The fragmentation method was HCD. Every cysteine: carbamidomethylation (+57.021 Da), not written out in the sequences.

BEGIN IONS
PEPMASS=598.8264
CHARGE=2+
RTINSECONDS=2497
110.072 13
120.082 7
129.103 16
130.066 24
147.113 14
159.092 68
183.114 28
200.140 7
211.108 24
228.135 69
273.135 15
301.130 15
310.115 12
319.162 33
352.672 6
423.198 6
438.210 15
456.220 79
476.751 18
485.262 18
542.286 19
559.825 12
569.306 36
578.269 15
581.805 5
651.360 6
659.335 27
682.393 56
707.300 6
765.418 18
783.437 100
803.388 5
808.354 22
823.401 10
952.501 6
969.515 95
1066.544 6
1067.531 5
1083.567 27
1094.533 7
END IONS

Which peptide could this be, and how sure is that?
INWTLIHGDK
Certainty: firm, 99%
Next best: n/a

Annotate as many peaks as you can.
Imm-H	110.072
y1-H2O	129.103
y1	147.113
Imm-W	159.092
a2	200.140
b2-NH3	211.108
b2	228.135
internal-NW-CO	273.135
internal-NW	301.130
internal-HGD	310.115
y3	319.162
internal-IHGD	423.198
y4-H2O	438.210
y4	456.220
y8-NH3^2	476.751
y8^2	485.262
y9^2	542.286
y5	569.306
y6	682.393
y7	783.437
y8	969.515
y9-NH3	1066.544
y9	1083.567

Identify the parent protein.
Cytosolic 10-formyltetrahydrofolate dehydrogenase (ALDH1L1, O75891), residues 119 to 128.

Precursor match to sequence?
That is an error of +2.7 ppm, since the calculated m/z is 598.8248.

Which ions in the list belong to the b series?
b2.

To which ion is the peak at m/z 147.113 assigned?
The ion y1 gives the peak at m/z 147.113; it corresponds to the last residue (K), charge 1+.